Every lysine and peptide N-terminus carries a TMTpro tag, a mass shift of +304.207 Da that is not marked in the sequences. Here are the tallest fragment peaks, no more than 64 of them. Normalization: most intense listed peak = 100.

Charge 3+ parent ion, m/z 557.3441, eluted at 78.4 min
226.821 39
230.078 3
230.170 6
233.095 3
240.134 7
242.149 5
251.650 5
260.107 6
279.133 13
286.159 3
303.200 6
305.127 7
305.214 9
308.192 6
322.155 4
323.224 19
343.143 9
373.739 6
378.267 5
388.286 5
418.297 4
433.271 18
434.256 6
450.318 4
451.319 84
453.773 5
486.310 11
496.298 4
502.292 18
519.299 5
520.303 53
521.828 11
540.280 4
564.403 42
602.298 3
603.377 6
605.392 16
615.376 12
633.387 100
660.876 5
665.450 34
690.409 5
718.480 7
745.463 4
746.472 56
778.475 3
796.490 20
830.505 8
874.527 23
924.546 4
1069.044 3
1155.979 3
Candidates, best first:
1) QSLIQMTLK, 0.99
PTMs: only the fixed ones; Cleavages seen: 8 of 8; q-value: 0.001
Annotation: 233.095 -> int. MT, 242.149 -> int. IQ, 260.107 -> int. QM, 305.214 -> intact tag, 433.271 -> b(1), 451.319 -> y(1), 453.773 -> y(5)-H2O^2, 502.292 -> b(2)-H2O, 520.303 -> b(2), 564.403 -> y(2), 605.392 -> a(3), 615.376 -> b(3)-H2O, 633.387 -> b(3), 665.450 -> y(3), 718.480 -> a(4), 746.472 -> b(4), 778.475 -> y(4)-H2O, 796.490 -> y(4), 874.527 -> b(5), 924.546 -> y(5)

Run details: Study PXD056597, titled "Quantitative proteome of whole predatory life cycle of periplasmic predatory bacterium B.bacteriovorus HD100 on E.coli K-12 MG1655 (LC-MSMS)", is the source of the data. Organism of origin: Bdellovibrio bacteriovorus HD100. The sample: strain: HD100 and K-12 MG1655; material: cell pellet; genotype: wild type; medium: Ca/HEPES buffer. Digested with trypsin. Instrument used: Orbitrap Fusion Lumos.